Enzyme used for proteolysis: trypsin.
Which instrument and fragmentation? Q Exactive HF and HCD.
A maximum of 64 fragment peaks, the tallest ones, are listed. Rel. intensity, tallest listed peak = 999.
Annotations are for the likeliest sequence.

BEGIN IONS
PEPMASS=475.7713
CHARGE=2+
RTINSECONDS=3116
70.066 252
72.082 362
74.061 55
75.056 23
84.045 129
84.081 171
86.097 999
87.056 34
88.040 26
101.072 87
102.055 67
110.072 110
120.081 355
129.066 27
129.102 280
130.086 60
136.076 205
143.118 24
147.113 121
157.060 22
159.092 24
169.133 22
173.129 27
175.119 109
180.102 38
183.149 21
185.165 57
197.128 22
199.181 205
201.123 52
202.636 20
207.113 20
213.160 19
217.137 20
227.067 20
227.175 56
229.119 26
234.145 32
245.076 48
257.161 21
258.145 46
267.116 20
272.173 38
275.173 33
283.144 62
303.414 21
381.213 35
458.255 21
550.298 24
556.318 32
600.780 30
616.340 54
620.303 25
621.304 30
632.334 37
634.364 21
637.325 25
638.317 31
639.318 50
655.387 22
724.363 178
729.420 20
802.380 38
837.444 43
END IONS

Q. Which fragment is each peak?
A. Q-17 immonium = 84.045, K-17 immonium = 84.081, L/I immonium = 86.097, Q immonium = 101.072, F immonium = 120.081, GA internal = 129.066, y1-18 = 129.102, y1-17 = 130.086, y1 = 147.113, a2 = 199.181, y2-17 = 201.123, b2 = 227.175, y3-18 = 257.161, y3-17 = 258.145, y3 = 275.173, y5 = 550.298, y6-17 = 620.303, y6 = 637.325, y7 = 724.363, y8 = 837.444

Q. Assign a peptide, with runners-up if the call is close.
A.
1. ILSSFQGAK (confidence 99%)

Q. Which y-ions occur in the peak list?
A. y1, y3, y5, y6, y7 and y8.

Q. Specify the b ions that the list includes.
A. b2.

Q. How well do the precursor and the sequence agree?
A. With a calculated m/z of 475.7689, the error comes to +5.0 ppm.

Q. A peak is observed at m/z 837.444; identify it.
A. The peak at m/z 837.444 is y8: the last 8 residues (LSSFQGAK), charge 1+.